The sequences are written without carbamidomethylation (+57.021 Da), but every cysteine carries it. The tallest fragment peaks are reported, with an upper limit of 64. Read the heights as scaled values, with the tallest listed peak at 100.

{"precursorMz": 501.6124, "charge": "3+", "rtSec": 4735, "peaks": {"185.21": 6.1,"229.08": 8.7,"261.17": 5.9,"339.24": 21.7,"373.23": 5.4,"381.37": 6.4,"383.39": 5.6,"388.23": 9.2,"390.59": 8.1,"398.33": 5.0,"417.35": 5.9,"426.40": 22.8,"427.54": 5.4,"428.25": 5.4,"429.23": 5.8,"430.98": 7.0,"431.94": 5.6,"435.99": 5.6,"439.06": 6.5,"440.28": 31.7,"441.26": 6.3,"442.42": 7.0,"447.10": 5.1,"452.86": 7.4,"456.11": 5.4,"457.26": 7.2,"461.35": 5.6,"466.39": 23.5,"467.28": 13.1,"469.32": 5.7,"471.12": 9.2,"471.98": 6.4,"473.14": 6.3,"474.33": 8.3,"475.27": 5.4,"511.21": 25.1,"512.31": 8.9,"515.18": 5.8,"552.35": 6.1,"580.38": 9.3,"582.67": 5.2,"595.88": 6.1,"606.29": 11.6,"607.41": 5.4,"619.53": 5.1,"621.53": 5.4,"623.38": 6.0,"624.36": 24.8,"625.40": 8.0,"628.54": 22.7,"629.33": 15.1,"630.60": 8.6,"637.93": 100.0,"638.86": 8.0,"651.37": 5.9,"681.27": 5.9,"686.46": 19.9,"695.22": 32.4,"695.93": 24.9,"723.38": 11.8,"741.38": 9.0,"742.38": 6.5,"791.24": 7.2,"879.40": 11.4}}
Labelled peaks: 637.93 is y12++ | 695.22 is y13++ | 440.28 is y4+ or b8++ | 511.21 is y5+ | 624.36 is y6+ | 339.24 is y3+ | 686.46 is y13-H2O++ | 723.38 is y7+ | 606.29 is y6-H2O+ | 879.40 is b8+ | 580.38 is y11++ | 512.31 is y5+ isotope | 229.08 is b2+ | 390.59 is b7++ | 625.40 is y6+ isotope | 185.21 is y1+ | 681.27 is b6+ | 607.41 is y6-H2O+ isotope
Best match: LDDTVHVVIATPGR[Label:13C(6)15N(4)], 0.99
Chemical formula: C59[13C]6H109N15[15N]4O21 | Theoretical neutral mass: 1501.8128 Da | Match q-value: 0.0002 | From protein: Probable ATP-dependent RNA helicase DDX6 (DDX6, P26196) | Residues: 212-225 | Protein's organism: Homo sapiens | Neutral mass: 1501.815 Da

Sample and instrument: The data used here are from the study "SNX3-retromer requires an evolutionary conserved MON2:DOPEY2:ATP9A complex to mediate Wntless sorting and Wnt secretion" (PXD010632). This one is from Homo sapiens. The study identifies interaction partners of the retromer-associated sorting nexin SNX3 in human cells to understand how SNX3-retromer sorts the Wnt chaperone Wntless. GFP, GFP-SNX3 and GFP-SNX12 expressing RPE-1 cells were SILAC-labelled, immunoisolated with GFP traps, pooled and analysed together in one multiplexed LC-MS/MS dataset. Experimental condition: strain: RPE-1; material: cell lysate; extract: GFP nanotrap immunoprecipitation; silac channels: GFP (light), GFP-SNX3 (medium), GFP-SNX12 (heavy). Peptides were generated by digestion with trypsin. For these measurements the instrument was LTQ Orbitrap Velos and fragmentation was done by CID. Expect fragment mass errors of up to 0.5 m/z.